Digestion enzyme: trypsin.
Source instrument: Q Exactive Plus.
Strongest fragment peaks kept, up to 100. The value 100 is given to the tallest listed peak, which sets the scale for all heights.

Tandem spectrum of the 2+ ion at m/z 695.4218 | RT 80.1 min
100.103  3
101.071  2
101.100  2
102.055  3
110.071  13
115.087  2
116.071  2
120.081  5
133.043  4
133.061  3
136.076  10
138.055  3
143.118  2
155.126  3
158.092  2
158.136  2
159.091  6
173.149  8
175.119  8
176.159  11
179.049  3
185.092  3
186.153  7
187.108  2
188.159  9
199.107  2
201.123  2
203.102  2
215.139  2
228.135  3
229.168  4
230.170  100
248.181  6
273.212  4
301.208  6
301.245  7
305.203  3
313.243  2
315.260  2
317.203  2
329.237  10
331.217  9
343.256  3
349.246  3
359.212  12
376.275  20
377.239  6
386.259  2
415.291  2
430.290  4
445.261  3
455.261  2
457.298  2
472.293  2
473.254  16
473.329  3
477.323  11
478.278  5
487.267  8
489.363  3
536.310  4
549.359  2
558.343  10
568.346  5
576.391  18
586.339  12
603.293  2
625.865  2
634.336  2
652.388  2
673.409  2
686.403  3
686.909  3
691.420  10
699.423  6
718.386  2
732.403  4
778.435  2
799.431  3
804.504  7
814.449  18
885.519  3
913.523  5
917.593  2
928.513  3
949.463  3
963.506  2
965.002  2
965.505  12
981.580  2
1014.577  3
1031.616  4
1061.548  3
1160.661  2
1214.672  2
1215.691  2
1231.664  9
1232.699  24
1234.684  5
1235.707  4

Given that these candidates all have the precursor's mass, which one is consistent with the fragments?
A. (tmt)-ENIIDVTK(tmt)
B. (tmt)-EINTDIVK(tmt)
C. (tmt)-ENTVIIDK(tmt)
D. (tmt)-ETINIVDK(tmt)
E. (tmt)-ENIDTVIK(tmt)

Option: A; peptide: (tmt)-ENIIDVTK(tmt).

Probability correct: 99%
Peak annotations: 230.17 (intact tag) | 376.28 (y1) | 814.45 (b5) | 576.39 (y3) | 473.25 (b2) | 586.34 (b3) | 359.21 (b1) | 477.32 (y2) | 558.34 (a3) | 691.42 (y4) | 331.22 (a1) | 804.50 (y5) | 699.42 (b4) | 913.52 (b6) | 1031.62 (y7) | 686.91 (p-17^2+) | 102.06 (imm. E) | 1014.58 (b7) | 445.26 (a2) | 885.52 (a6) | 673.41 (y4-18) | 917.59 (y6)